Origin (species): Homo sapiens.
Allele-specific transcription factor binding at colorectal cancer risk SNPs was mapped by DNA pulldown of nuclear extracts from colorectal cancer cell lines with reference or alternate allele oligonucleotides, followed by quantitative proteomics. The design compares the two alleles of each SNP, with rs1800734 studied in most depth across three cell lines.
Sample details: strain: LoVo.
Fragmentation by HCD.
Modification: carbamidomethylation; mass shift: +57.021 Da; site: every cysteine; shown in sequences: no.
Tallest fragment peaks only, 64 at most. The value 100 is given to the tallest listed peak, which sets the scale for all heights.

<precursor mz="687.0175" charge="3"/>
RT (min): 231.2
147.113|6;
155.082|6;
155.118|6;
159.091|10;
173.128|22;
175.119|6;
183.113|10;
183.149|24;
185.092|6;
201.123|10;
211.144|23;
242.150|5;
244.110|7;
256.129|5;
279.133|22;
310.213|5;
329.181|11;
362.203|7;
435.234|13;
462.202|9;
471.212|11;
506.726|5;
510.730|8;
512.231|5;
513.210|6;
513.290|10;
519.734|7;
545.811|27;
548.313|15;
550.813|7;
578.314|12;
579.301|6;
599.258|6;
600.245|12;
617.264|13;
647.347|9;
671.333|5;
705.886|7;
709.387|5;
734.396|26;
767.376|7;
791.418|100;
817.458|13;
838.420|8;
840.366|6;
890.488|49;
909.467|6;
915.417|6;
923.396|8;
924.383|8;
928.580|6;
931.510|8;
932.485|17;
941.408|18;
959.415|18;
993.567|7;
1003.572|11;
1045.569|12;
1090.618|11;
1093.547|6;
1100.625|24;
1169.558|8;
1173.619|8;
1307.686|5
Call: QTHYSPGSTPLVGWLRPY
Match probability: 0.99
Chemical formula: C96H139N25O26
Calculated mass: 2058.0323 Da
Precursor error: -0.8 ppm
Protein match: Snurportin-1 (SNUPN, O95149)
Protein positions: 263-280
Organism: Homo sapiens
Observed mass: 2058.031 Da
Residues whose order the peaks leave open: Q1-S5, P6-T9, P17-Y18
Assignments:
147.113|6 ?;
155.082|6 int. PG;
155.118|6 ?;
159.091|10 imm. W;
173.128|22 ?;
175.119|6 ?;
183.113|10 ?;
183.149|24 int. PL-28;
185.092|6 int. SP;
201.123|10 ?;
211.144|23 int. PL;
242.150|5 ?;
244.110|7 int. GW;
256.129|5 ?;
279.133|22 y2;
310.213|5 int. PLV;
329.181|11 ?;
362.203|7 ?;
435.234|13 y3;
462.202|9 ?;
471.212|11 b9-18^2;
506.726|5 ?;
510.730|8 ?;
512.231|5 b4-18;
513.210|6 b4-17;
513.290|10 int. GWLR;
519.734|7 b10-18^2;
545.811|27 ?;
548.313|15 y4;
550.813|7 y9^2;
578.314|12 ?;
579.301|6 ?;
599.258|6 b5-18;
600.245|12 b5-17;
617.264|13 b5;
647.347|9 ?;
671.333|5 ?;
705.886|7 ?;
709.387|5 ?;
734.396|26 y5;
767.376|7 ?;
791.418|100 y6;
817.458|13 ?;
838.420|8 y15-17^2;
840.366|6 b8-18;
890.488|49 y7;
909.467|6 ?;
915.417|6 ?;
923.396|8 ?;
924.383|8 ?;
928.580|6 ?;
931.510|8 ?;
932.485|17 ?;
941.408|18 b9-18;
959.415|18 b9;
993.567|7 ?;
1003.572|11 y8;
1045.569|12 ?;
1090.618|11 ?;
1093.547|6 ?;
1100.625|24 y9;
1169.558|8 b11;
1173.619|8 ?;
1307.686|5 ?